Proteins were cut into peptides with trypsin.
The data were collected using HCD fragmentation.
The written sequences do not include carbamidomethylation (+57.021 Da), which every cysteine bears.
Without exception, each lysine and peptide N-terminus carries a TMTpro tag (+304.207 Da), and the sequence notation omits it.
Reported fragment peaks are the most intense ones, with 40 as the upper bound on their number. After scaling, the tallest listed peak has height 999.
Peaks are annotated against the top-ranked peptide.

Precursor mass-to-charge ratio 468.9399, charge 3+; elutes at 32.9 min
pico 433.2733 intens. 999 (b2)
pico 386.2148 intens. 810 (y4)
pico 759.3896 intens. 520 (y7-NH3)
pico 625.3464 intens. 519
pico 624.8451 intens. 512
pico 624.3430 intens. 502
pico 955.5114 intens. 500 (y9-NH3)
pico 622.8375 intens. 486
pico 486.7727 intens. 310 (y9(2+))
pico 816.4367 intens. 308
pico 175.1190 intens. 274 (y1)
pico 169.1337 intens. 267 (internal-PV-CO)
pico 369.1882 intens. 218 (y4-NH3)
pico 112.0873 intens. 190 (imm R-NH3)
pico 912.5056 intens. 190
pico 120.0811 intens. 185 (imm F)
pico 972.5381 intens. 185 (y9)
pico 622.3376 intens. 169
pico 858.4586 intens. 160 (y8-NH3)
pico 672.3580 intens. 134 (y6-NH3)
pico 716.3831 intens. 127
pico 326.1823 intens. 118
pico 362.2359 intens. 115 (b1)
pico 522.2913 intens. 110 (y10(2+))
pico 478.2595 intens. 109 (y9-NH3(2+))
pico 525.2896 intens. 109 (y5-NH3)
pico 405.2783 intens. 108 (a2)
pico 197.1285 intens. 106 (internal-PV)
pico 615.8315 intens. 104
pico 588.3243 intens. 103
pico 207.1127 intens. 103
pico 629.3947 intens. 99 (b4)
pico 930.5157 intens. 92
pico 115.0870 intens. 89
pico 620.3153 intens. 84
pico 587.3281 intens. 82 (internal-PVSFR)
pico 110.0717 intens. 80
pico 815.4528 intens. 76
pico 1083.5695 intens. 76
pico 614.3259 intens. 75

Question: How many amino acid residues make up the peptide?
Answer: The peptide has 11 residues.

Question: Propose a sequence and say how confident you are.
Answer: GAPVSFRPGGR - 99%

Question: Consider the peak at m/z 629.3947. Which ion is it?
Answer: m/z 629.3947 is assigned as b4, that is, the first 4 residues (GAPV), charge 1+.